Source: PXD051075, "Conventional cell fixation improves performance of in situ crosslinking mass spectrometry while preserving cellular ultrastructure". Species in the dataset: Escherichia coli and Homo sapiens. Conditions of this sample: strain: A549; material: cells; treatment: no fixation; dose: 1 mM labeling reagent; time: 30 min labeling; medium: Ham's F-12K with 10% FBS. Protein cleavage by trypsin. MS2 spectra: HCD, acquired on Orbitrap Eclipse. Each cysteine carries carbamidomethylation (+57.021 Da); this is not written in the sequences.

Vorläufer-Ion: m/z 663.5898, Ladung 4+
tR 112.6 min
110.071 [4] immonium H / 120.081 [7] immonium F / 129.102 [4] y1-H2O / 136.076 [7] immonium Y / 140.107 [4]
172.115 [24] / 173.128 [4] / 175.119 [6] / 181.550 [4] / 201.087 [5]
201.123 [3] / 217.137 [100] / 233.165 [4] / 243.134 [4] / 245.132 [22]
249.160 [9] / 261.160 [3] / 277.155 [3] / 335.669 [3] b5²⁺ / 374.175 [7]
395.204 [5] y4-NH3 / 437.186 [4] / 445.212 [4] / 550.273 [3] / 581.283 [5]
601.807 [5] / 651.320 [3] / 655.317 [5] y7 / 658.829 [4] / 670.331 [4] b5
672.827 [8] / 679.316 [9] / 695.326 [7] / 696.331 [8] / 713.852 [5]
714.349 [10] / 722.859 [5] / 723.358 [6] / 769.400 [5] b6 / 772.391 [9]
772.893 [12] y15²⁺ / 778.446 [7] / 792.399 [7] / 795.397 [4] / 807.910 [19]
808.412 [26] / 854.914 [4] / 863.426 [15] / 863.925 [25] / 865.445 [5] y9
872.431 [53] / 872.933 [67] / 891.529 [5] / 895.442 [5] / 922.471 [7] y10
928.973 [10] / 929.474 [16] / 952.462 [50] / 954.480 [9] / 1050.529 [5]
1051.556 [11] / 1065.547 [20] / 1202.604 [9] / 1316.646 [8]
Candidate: YK[Propionyl]GQHVPGSPFQFTVGPLGEGGAHK - 30%
Neutral mass: 2650.330 Da